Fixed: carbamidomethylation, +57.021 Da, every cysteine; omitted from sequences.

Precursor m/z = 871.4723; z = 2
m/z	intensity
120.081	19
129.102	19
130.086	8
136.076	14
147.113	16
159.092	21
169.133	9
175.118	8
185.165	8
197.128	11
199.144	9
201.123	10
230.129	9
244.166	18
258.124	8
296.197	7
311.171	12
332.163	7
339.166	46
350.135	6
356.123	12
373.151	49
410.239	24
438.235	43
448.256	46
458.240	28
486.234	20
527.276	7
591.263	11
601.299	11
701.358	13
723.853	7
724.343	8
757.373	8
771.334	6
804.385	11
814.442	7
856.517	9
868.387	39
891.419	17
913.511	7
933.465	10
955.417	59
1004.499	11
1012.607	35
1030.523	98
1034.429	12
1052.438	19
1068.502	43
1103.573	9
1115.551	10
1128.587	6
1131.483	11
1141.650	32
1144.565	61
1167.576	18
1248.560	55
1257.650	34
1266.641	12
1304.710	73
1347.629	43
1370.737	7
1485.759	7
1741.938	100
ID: (pyro)-QNLVYEGVELELKPK (99%)
Formula: C80H128N18O25; Monoisotopic mass: 1740.9298 Da; Mass error: +0.1 ppm; Share of listed intensity explained: 33%; Cleavages seen: 7 of 14; Source protein: La protein 1 (LOC104231377, A0A1U7WRV8); Residues: 176-190; Residues whose order the peaks leave open: Q1-L3, G7-V8, E9-K13
Matched peaks: y1 (147.113) | y2 (244.166) | y7 (856.517) | y9 (1012.607) | y10 (1141.650) | y11 (1304.710) | b3 (339.166) | b4 (438.235) | b5 (601.299) | y1-H2O (129.102) | y1-NH3 (130.086) | a3 (311.171) | a4 (410.239) | p (1741.938) | internal-YEG (350.135) | imm(Y) (136.076)

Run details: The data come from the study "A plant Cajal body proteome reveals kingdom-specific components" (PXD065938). The sample was sourced from Nicotiana benthamiana. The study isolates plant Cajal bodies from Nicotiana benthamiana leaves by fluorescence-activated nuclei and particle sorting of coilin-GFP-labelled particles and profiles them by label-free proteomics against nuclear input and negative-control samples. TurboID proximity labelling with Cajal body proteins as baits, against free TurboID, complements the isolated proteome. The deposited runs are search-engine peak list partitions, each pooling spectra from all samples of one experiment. Sample details: material: leaf nuclear fractions and isolated Cajal bodies; extract: fluorescence-activated sorted nuclei and particles, crosslink reversed; method: label-free, Orbitrap Exploris 480, top20 HCD; pooled peak list. The proteins were cleaved with trypsin. Charge deconvolution was applied to those fragments whose charge was readable.